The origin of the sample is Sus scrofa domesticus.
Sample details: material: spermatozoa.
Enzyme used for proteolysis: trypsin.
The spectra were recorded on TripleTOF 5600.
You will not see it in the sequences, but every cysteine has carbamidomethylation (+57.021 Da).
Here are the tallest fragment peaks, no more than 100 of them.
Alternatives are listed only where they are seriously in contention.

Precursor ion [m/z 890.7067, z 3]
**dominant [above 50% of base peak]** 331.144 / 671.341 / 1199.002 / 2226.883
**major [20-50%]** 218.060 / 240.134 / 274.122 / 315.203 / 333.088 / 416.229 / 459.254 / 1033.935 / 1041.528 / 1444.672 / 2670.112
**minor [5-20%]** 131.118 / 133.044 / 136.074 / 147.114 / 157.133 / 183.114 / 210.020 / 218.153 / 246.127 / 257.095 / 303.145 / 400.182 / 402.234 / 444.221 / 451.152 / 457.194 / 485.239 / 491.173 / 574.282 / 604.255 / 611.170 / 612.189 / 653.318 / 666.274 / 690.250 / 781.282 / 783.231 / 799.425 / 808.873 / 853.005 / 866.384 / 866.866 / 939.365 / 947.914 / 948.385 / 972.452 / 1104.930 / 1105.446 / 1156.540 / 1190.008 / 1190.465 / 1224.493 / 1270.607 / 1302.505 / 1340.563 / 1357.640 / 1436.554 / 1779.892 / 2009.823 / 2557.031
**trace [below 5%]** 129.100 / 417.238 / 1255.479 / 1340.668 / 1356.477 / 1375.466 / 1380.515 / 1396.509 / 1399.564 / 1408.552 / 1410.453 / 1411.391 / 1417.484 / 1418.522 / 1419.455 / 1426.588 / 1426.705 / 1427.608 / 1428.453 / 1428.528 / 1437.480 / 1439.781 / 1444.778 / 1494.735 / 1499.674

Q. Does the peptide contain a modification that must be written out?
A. No.

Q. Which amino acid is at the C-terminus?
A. K, that is, lysine.

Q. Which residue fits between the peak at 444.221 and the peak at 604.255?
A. Taking the difference yields 160.034, in agreement with cysteine (C) with carbamidomethylation, residue mass 160.031.

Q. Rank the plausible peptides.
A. LCGLCGDYDGDSSNDNQKPDGSPAK [0.99]

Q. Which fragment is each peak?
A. 671.341 is y7, 331.144 is b3, 2226.883 is y21, 1199.002 is y23 2+, 1033.935 is y20 2+, 315.203 is y3, 274.122 is b2, 459.254 is y5, 2670.112 is parent, 218.060 is int(CG), 1041.528 is y10, 333.088 is int(CGD), 1444.672 is y14, 303.145 is a3, 947.914 is y18 2+, 246.127 is a2, 653.318 is y7-H2O, 808.873 is y16 2+, 799.425 is y8, 444.221 is b4, 1357.640 is y13, 491.173 is int(CGLC), 1105.446 is y21-NH3 2+, 1270.607 is y12, 147.114 is y1, 133.044 is C(cam) immonium, 136.074 is Y immonium, 866.384 is y17 2+, 1104.930 is y21-H2O 2+, 574.282 is y6, 1156.540 is y11, 402.234 is y4, 939.365 is b8, 2557.031 is y24, 604.255 is b5, 218.153 is y2, 1190.465 is y23-NH3 2+, 2009.823 is y19, 1190.008 is y23-H2O 2+

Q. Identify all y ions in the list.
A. y1, y2, y3, y4, y5, y6, y7, y8, y10, y11, y12, y13, y14, y16, y17, y18, y19, y20, y21, y23 and y24.

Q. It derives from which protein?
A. Zonadhesin (ZAN, Q28983), residues 932 to 956; it is shared, with other genes numbering 8.

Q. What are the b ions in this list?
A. b2, b3, b4, b5 and b8.